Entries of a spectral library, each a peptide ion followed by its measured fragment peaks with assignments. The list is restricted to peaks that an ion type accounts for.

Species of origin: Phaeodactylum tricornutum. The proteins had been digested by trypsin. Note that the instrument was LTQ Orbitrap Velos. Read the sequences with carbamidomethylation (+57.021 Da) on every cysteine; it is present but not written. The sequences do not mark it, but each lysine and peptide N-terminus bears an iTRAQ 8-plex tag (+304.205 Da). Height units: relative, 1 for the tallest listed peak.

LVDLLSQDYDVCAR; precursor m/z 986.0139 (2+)
505.254 1.00 y4
418.293 0.81 b1
783.344 0.66 y6
632.389 0.60 b3
175.119 0.50 y1
1339.628 0.47 y11
1113.462 0.27 y9
1553.732 0.24 y13
329.182 0.24 int. LSQ
389.161 0.21 y3-NH3
745.472 0.20 b4
1454.655 0.19 y12
517.363 0.18 b2
328.186 0.17 int. VDL
390.300 0.16 a1
1226.544 0.16 y10
136.075 0.14 immonium Y
406.187 0.14 y3
620.284 0.11 y5
246.155 0.11 y2
331.123 0.11 int. SQD
1026.429 0.10 y8
898.368 0.09 y7
858.558 0.09 b5
216.097 0.09 int. SQ
232.074 0.07 int. CA
394.122 0.07 int. DYD
522.182 0.07 int. QDYD
489.370 0.07 a2
204.081 0.06 int. CA-CO
1437.636 0.06 y12-NH3
603.250 0.06 y5-NH3
133.043 0.06 immonium C(cam)
101.071 0.05 immonium Q
260.105 0.05 int. VC
112.087 0.05 immonium R-NH3
881.347 0.05 y7-NH3
488.231 0.05 y4-NH3
229.117 0.04 int. DL
1188.679 0.04 b8
244.094 0.04 int. QD
Match confidence: confident, 99%

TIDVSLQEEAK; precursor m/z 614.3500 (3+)
451.314 1.00 y1
522.352 0.89 y2
780.438 0.79 y4
820.468 0.78 b5
651.395 0.61 y3
802.458 0.60 b5-H2O
933.552 0.57 b6
733.437 0.53 b4
908.493 0.33 y5
595.830 0.30 y8-NH3 2+
634.366 0.30 b3
1061.610 0.28 b7
445.746 0.22 y5-H2O 2+
915.545 0.18 b6-H2O
454.751 0.17 y5 2+
305.209 0.17 cleaved tag
891.469 0.15 y5-NH3
519.341 0.12 b2
101.071 0.11 immonium Q
762.427 0.11 y4-H2O
102.055 0.09 immonium E
329.182 0.09 int. SLQ
387.151 0.09 int. QEE
502.784 0.08 y6-NH3 2+
1190.649 0.08 b8
633.384 0.08 y3-H2O
511.291 0.07 y6 2+
406.254 0.07 b1
317.197 0.06 y3-H2O 2+
371.193 0.06 int. LQE
390.723 0.05 y4 2+
261.680 0.05 y2 2+
890.486 0.05 y5-H2O
317.688 0.04 y3-NH3 2+
Match confidence: confident, 99%

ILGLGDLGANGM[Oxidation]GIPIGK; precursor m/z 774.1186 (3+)
718.473 1.00 y4
508.337 0.30 y2
418.294 0.27 b1
873.531 0.17 b6
305.209 0.16 cleaved tag
359.740 0.15 y4 2+
531.379 0.13 b2
986.616 0.12 b7
183.149 0.12 int. IP-CO
1114.676 0.11 b9
1043.641 0.11 b8
451.315 0.11 y1
701.483 0.10 b4
1228.711 0.07 b10
205.064 0.06 int. GM[Oxidation]
262.085 0.06 int. GM[Oxidation]G
621.426 0.05 y3
888.581 0.05 y6
211.144 0.04 int. IP
1490.801 0.04 b13 iso1
588.410 0.04 b3
1489.807 0.04 b13
1285.748 0.04 b11
758.510 0.03 b5
604.394 0.03 y3-NH3
390.298 0.02 a1
319.107 0.02 int. NGM[Oxidation]
Match confidence: confident, 99%